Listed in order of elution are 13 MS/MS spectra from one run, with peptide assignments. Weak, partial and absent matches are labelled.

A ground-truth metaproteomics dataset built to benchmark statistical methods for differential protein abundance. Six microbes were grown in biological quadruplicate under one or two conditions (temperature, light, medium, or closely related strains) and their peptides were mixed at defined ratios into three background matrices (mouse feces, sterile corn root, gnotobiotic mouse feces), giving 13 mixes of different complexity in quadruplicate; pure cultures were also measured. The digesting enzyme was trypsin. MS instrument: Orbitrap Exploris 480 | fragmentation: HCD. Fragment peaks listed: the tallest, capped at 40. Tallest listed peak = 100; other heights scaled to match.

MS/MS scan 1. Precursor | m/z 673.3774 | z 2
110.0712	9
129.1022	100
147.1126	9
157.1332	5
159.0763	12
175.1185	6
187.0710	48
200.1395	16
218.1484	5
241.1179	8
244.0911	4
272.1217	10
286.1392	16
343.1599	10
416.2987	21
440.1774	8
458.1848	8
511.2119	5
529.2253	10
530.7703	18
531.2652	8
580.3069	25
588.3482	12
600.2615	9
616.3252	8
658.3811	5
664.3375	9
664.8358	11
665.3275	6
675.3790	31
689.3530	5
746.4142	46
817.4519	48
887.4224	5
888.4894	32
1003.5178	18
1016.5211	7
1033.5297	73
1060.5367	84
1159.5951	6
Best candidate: LAKPYDQAQLAK - highly likely
Modifications: none
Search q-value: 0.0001
Interpreted peaks: y1-H2O 129.1022 | y9 1033.5297 | y2-H2O 200.1395 | y1 147.1126 | y9-NH3 1016.5211 | y2 218.1484 | a2 157.1332 | y6 658.3811
Likely also present: DAVGDAAASGDLRK (2+, m/z 673.34): b2 187.0710 | b3 286.1392 | b4 343.1599 | y3 416.2987 | b5 458.1848 | b6 529.2253 | y5 588.3482 | b7 600.2615 | y6 675.3790 | y7 746.4142 | y8 817.4519 | y9 888.4894 | y10 1003.5178 | y11 1060.5367

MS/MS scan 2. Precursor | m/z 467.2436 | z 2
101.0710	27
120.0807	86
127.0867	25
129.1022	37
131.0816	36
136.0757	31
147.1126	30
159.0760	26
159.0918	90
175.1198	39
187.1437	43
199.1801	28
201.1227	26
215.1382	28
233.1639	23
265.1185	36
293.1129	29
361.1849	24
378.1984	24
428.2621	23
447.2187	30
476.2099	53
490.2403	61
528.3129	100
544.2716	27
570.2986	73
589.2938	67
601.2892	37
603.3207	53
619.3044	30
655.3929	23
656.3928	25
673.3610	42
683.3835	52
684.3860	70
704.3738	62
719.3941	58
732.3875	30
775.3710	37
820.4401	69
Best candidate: GATTIWER - almost certain
Modifications: none
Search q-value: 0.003
Interpreted peaks: imm W 159.0918 | y5 704.3738 | y3 490.2403 | y4 603.3207 | y1 175.1198 | a2 101.0710

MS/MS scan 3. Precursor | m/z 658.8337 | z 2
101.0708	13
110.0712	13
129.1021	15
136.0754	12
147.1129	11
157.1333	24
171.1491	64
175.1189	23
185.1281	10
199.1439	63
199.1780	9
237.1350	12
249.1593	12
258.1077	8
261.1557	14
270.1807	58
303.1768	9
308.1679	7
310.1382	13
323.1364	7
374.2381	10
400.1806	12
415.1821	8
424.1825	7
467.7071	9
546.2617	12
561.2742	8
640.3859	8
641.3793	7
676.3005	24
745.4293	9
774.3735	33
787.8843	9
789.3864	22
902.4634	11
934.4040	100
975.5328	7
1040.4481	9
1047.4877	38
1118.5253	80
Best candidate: VVAIC(cam)DLNEQR - almost certain
Modifications: carbamidomethylation on C5
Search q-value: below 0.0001
Interpreted peaks: y7 934.4040 | y9 1118.5253 | a2 171.1491 | b2 199.1439 | b3 270.1807 | y8 1047.4877 | y6 774.3735 | int(AI-CO) 157.1333 | y1 175.1189 | imm Q 101.0708 | y4 546.2617 | int(AI) 185.1281 | y7^2+ 467.7071 | y2 303.1768 | int(EQ) 258.1077

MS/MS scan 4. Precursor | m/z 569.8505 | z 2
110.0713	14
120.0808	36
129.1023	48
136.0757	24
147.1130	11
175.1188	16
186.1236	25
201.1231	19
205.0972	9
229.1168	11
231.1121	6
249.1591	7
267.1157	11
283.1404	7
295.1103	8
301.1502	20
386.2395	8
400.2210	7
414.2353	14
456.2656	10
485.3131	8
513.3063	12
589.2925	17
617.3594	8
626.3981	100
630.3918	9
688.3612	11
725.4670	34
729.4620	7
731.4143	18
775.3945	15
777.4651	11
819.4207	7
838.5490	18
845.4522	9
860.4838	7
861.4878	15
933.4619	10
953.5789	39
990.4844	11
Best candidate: GKDIVPIIGAR - almost certain
Modifications: none
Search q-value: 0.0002
Interpreted peaks: y6 626.3981 | y9 953.5789 | y7 725.4670 | b2 186.1236 | b3 301.1502 | int(DI-CO) 201.1231 | y8 838.5490 | y1 175.1188 | b4 414.2353 | b5 513.3063 | int(DI) 229.1168 | a4 386.2395 | b3-H2O 283.1404
Likely also present: FGGTSVADLDR (2+, m/z 569.28): b2 205.0972 | y5 589.2925 | y6 688.3612 | y7 775.3945 | y9 933.4619 | y10 990.4844

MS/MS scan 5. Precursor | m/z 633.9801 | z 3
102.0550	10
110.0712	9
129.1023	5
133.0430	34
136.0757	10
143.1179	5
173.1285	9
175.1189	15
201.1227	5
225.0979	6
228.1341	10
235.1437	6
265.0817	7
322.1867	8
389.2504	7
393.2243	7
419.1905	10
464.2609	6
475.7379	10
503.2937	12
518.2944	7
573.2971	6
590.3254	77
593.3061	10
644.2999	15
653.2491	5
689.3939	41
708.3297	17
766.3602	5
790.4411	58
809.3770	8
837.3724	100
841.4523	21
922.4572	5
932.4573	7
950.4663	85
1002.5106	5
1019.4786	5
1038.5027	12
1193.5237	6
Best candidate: IAHAAEDEIC(cam)TVSNTIR - almost certain
Modifications: carbamidomethylation on C10
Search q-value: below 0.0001
Interpreted peaks: b8 837.3724 | b9 950.4663 | y5 590.3254 | y7 790.4411 | y6 689.3939 | imm C(cam) 133.0430 | b7 708.3297 | y1 175.1189 | y4 503.2937 | imm E 102.0550 | b8^2+ 419.1905 | b6 593.3061 | imm H 110.0712 | int(TV-CO) 173.1285 | b3 322.1867 | a8 809.3770 | y3 389.2504 | b4 393.2243 | b5 464.2609 | y5-NH3 573.2971 | b11-H2O 1193.5237 | a9 922.4572 | int(TV) 201.1227

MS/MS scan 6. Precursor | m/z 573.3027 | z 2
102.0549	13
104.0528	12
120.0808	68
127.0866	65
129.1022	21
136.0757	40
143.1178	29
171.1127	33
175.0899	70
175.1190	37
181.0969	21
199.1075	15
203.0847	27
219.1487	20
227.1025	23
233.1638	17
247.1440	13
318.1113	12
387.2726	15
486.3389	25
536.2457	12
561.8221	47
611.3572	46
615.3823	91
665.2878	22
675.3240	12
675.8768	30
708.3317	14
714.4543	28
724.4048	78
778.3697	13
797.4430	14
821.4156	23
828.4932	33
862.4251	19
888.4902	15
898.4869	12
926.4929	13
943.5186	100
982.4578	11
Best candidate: AMDNVEVLVR - almost certain
Modifications: none
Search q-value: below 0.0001
Interpreted peaks: y8 943.5186 | y5 615.3823 | a2 175.0899 | y1 175.1190 | y7 828.4932 | y6 714.4543 | b2 203.0847 | y4 486.3389 | y3 387.2726 | imm E 102.0549 | y8-NH3 926.4929 | b3 318.1113 | imm M 104.0528

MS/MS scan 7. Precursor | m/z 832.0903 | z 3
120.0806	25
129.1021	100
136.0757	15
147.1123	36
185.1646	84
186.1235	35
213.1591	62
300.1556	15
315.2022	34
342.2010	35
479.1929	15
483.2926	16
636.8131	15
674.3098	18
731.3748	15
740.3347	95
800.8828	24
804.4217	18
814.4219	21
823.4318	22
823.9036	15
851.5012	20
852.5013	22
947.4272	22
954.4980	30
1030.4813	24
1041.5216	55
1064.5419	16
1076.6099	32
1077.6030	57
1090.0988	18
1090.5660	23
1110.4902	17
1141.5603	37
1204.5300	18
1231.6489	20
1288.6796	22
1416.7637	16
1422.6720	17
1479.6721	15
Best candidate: LVEAPAHGSVEFVKENIYSNYK - highly likely
Modifications: none
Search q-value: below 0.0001
Interpreted peaks: y1-H2O 129.1021 | a2 185.1646 | b2 213.1591 | y18^2+ 1041.5216 | y20^2+ 1141.5603 | y1 147.1123 | b3 342.2010 | imm F 120.0806 | y8 1030.4813 | b11 1090.5660 | y5 674.3098 | int(VEA) 300.1556 | imm Y 136.0757
Likely also present: RGFSPSVIEGSLGKPQPVATPAPAK (3+, m/z 831.13): y3 315.2022 | y5 483.2926 | y9 851.5012 | y11 1076.6099

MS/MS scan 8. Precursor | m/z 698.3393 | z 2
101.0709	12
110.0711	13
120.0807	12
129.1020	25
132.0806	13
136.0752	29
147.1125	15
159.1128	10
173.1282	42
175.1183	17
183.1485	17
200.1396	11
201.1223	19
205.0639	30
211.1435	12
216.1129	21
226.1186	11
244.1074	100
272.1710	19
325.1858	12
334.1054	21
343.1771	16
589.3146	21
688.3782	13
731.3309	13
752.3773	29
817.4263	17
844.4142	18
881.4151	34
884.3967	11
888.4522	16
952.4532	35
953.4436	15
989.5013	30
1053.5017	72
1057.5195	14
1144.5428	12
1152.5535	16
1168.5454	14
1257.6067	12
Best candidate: GWVTAEYGM(ox)LPR - almost certain
Modifications: oxidation on M9
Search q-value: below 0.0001
Interpreted peaks: b2 244.1074 | y9 1053.5017 | int(VT-CO) 173.1282 | y8 952.4532 | y7 881.4151 | int(GM(ox)) 205.0639 | y9-CH4SO 989.5013 | y6 752.3773 | imm Y 136.0752 | y5 589.3146 | a2 216.1129 | int(VT) 201.1223 | y2 272.1710 | int(LP-CO) 183.1485 | y1 175.1183 | b3 343.1771 | y8-CH4SO 888.4522 | y6-CH4SO 688.3782 | int(LP) 211.1435

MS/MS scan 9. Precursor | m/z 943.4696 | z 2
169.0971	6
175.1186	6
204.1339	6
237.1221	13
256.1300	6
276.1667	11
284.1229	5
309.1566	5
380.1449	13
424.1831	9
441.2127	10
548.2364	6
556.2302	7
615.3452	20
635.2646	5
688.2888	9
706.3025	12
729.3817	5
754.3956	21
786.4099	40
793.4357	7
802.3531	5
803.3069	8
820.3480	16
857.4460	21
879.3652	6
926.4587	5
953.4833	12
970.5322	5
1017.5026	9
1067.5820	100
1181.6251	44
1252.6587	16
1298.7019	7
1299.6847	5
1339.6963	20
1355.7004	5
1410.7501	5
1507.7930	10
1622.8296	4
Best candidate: VDTNTGPAILM(ox)DNNPLGK - about even
Interpreted peaks: y9 1017.5026 | y12 1298.7019 | y2 204.1339 | y13 1355.7004

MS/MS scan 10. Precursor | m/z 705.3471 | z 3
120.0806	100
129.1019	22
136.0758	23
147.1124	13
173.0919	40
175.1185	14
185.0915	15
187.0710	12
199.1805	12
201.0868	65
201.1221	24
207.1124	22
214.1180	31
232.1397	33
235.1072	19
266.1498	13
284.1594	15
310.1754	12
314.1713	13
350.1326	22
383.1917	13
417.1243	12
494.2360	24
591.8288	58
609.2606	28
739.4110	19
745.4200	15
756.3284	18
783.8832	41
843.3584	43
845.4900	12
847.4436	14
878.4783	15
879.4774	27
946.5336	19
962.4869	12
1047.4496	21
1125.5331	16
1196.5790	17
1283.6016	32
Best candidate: AELSFPSVSAYDGMHVIYK - almost certain
Modifications: none
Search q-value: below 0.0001
Interpreted peaks: imm F 120.0806 | b2 201.0868 | y14^2+ 783.8832 | a2 173.0919 | y11 1283.6016 | int(LS) 201.1221 | imm Y 136.0758 | y1-H2O 129.1019 | int(SF-CO) 207.1124 | int(AYD) 350.1326 | int(SF) 235.1072 | y10 1196.5790 | y9 1125.5331 | int(PSV) 284.1594 | int(PS) 185.0915 | y7 847.4436 | y1 147.1124 | b4-H2O 383.1917 | b3 314.1713 | int(PSV-H2O) 266.1498 | y8 962.4869 | y2 310.1754

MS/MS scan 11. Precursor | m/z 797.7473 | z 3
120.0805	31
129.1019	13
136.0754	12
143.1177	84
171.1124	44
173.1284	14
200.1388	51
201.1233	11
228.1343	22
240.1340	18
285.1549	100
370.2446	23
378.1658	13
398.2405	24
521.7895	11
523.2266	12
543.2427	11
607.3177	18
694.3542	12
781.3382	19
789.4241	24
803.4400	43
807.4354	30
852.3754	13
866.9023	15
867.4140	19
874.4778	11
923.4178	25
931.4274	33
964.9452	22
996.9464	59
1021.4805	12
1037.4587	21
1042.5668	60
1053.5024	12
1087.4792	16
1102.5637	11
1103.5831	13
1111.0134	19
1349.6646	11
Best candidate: HADIGISLPGTGETPAAPVFIDGR - highly likely
Modifications: none
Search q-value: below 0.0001
Interpreted peaks: y10 1042.5668 | y7 803.4400 | imm F 120.0805 | b8 807.4354 | b8-H2O 789.4241 | b6 607.3177 | int(PAA) 240.1340 | b7 694.3542 | int(PGTGET) 543.2427 | y8 874.4778 | y10^2+ 521.7895 | b14 1349.6646

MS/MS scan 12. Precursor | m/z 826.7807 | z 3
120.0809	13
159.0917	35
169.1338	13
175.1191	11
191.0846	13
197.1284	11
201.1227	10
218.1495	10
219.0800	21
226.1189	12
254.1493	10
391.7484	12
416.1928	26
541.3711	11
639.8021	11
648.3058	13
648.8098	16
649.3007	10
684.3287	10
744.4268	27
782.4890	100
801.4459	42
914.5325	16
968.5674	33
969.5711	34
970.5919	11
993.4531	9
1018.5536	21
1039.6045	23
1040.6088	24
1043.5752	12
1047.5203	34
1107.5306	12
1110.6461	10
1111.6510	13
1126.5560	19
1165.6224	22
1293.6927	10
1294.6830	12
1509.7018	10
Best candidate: M(ox)ASVVDIHSGLPVLELGPGTGAITK - highly likely
Modifications: oxidation on M1
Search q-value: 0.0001
Interpreted peaks: y9 801.4459 | y8 744.4268 | b2 219.0800 | b11 1126.5560 | y10 914.5325 | a2 191.0846 | y11 1043.5752
Likely also present: QIEGHTIC(cam)ALGDAAAWPVQGLIR (3+, m/z 826.10): y1 175.1191 | y7 782.4890 | y8 968.5674 | y9 1039.6045 | y10 1110.6461

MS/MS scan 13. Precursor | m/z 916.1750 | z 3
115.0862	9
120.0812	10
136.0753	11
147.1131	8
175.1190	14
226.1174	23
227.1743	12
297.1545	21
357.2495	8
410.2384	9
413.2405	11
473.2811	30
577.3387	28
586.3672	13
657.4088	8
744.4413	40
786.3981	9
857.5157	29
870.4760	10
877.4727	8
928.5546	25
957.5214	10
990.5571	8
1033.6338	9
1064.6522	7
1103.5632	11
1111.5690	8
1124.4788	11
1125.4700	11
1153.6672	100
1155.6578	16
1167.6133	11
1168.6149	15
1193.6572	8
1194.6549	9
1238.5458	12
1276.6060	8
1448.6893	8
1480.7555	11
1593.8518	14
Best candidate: ILIDAGPAGSIGQTGELPQALSALGLQR - highly likely
Modifications: none
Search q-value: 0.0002
From protein: Metallo-beta-lactamase family methyl parathion hydrolase (RL1203, Q1MK11)
Interpreted peaks: y11 1153.6672 | y7 744.4413 | y4 473.2811 | y8 857.5157 | y11^2+ 577.3387 | y9 928.5546 | int(PQ) 226.1174 | int(PQA) 297.1545 | b17 1593.8518 | y1 175.1190 | y5 586.3672 | b2 227.1743 | b16 1480.7555 | int(LIDA) 413.2405 | int(LPQA) 410.2384 | b13 13C 1194.6549 | y6 657.4088 | b13 1193.6572 | b10-H2O 877.4727 | b11-H2O 990.5571